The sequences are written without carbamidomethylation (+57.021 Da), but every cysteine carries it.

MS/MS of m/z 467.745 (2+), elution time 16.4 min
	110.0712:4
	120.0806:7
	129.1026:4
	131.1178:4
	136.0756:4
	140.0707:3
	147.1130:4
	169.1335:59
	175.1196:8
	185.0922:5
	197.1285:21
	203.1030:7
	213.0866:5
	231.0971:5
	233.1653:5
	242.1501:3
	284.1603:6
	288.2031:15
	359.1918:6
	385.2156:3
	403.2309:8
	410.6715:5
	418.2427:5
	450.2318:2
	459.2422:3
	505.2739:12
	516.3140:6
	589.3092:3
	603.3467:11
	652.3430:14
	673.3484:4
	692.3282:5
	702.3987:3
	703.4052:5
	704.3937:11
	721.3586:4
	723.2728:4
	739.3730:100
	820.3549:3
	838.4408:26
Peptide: ETTSLDLR
Match confidence: almost certain, 99%
PTMs: none
Elemental formula: C38H67N11O16
Share of listed intensity explained: 19%
Bonds covered: 6 of 7
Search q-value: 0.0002
Neutral mass: 933.475 Da
Residues whose order the peaks leave open: E1-T2
Fragment annotation: 175.1196 [y1], 203.1030 [a2], 213.0866 [b2-H2O], 231.0971 [b2], 288.2031 [y2], 385.2156 [y3-H2O], 403.2309 [y3], 516.3140 [y4], 603.3467 [y5], 704.3937 [y6]

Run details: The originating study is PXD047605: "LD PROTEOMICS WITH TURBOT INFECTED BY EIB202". Species of origin: Scophthalmus maximus. Sample conditions: material: liver lipid droplets; time: 48 hours post-injection; treatment: PBS injection (control). The peptides come from proteins digested with trypsin. Mass spectrometer Q Exactive HF, fragmentation HCD.